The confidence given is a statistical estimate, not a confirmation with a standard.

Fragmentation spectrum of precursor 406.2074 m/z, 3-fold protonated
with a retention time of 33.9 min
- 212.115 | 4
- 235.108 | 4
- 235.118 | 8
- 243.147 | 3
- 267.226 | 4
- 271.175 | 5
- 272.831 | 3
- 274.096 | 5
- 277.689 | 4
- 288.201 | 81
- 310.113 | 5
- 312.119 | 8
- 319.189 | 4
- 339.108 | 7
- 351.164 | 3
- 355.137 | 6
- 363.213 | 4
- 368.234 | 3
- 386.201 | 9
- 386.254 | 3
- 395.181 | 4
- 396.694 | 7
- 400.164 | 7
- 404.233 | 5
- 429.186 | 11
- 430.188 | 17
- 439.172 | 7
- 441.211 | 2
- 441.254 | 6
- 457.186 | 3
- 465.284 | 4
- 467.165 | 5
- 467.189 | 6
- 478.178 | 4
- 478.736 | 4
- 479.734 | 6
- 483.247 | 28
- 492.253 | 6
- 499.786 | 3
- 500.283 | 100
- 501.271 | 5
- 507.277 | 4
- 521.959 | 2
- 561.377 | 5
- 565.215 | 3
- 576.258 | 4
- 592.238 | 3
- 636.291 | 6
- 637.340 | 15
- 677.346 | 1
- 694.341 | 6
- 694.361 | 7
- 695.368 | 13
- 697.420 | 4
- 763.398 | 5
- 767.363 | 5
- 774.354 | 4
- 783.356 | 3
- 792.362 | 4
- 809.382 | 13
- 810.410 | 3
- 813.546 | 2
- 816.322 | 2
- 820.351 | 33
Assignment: IFFDGHPDLR
How sure: confident, 99%
Modified residues: none
Formula: C57H81N15O15
Monoisotopic mass: 1215.6037 Da
Precursor error: -2.7 ppm
Share of listed intensity explained: 52%
Bond coverage: 6 of 9
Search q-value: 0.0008
Protein match: NADH-quinone oxidoreductase subunit C (nuoC, Q9A6X2)
Protein positions: 121-130
Cleavage: one end was not made by the enzyme
Residues whose order the peaks leave open: I1-F2, P7-D8, L9-R10
Assignments: 288.201 [y2], 500.283 [y4], 637.340 [y5], 694.361 [y6], 809.382 [y7], 478.736 [y8^2+], 271.175 [y2-NH3], 386.201 [y3-NH3], 483.247 [y4-NH3], 677.346 [y6-NH3], 792.362 [y7-NH3], 243.147 [b2-H2O], 235.118 [int(HP)], 310.113 [int(DGH)], 467.189 [int(FFDG)]

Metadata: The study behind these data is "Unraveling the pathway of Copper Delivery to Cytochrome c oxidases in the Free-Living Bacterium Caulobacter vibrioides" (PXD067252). The specimen is from Caulobacter vibrioides NA1000. The sample: strain: NA1000; material: whole cells. Proteolytic enzyme: trypsin. Spectra were acquired on timsTOF Pro.